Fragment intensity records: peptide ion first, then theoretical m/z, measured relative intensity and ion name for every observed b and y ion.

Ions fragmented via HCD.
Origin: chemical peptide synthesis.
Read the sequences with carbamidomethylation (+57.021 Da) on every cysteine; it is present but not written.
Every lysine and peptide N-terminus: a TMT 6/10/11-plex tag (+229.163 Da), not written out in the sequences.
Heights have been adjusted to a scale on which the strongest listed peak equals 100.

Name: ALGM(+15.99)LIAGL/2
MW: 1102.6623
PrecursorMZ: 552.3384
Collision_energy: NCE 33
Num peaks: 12
132.10 13 y1
189.12 19 y2
260.16 10 y3
301.21 2 b1
373.24 1 y4
414.29 2 b2
471.31 11 b3
618.35 72 b4
731.43 100 b5
844.52 22 b6
915.55 7 b7
972.57 5 b8

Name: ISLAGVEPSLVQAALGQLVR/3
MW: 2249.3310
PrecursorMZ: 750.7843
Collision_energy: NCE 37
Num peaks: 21
175.12 20 y1
274.19 8 y2
343.25 11 b1
387.27 4 y3
430.29 6 b2
515.33 6 y4
543.37 16 b3
572.35 44 y5
614.41 19 b4
671.43 58 b5
685.44 19 y6
756.47 38 y7
770.50 46 b6
827.51 45 y8
899.54 100 b7
955.57 59 y9
1054.64 26 y10
1083.62 13 b9
1196.71 9 b10
1295.78 8 b11
1351.81 13 y13

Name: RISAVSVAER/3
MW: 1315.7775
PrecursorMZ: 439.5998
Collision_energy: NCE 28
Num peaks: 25
175.12 100 y1
193.64 14 b1²⁺
237.64 4 y4²⁺
250.18 3 b2²⁺
281.15 5 y5²⁺
293.70 12 b3²⁺
304.16 5 y2
329.22 16 b4²⁺
330.69 3 y6²⁺
375.20 30 y3
378.75 20 b5²⁺
386.27 1 b1
422.27 20 b6²⁺
471.80 28 b7²⁺
474.27 12 y4
507.32 39 b8²⁺
561.30 30 y5
571.84 51 b9²⁺
660.37 7 y6
731.40 3 y7
818.44 2 y8
843.52 2 b6
931.52 2 y9
942.59 1 b7
1013.63 1 b8

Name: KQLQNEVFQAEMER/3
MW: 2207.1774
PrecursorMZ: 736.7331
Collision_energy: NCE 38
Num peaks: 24
175.12 100 y1
294.22 19 b1²⁺
304.16 7 y2
358.25 53 b2²⁺
414.79 44 b3²⁺
435.20 17 y3
478.82 36 b4²⁺
535.84 39 b5²⁺
564.24 8 y4
600.36 98 b6²⁺
635.28 17 y5
649.90 42 b7²⁺
715.49 7 b2
723.43 20 b8²⁺
763.34 15 y6
787.46 15 b9²⁺
822.98 8 b10²⁺
828.57 7 b3
887.50 5 b11²⁺
910.41 31 y7
1009.48 19 y8
1138.52 7 y9
1252.56 14 y10
1380.62 3 y11

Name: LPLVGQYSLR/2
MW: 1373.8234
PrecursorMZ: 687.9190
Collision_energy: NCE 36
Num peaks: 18
175.12 11 y1
288.20 1 y2
343.25 53 b1
375.24 1 y3
440.31 1 b2
516.80 2 y9²⁺
538.30 2 y4
553.39 8 b3
652.46 9 b4
709.48 4 b5
723.38 9 y6
822.45 9 y7
837.54 6 b6
935.53 4 y8
1000.60 3 b7
1032.58 100 y9
1087.63 3 b8
1200.72 2 b9

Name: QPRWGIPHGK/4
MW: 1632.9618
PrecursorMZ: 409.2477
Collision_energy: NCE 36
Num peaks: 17
285.68 13 y3²⁺
306.19 9 b3²⁺
358.23 13 b1
376.28 21 y1
399.23 3 b4²⁺
401.23 3 b8³⁺
426.25 3 y9³⁺
427.75 76 b5²⁺
433.30 100 y2
484.29 82 b6²⁺
512.30 3 y7²⁺
532.81 6 b7²⁺
570.36 19 y3
601.34 2 b8²⁺
638.88 3 y9²⁺
667.41 4 y4
854.48 5 b5

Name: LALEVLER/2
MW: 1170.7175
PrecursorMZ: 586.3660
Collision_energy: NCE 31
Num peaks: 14
175.12 100 y1
304.16 5 y2
343.25 40 b1
414.29 24 b2
417.25 4 y3
516.31 41 y4
527.38 19 b3
645.36 8 y5
656.42 75 b4
755.49 64 b5
758.44 13 y6
829.48 45 y7
868.57 36 b6
997.61 41 b7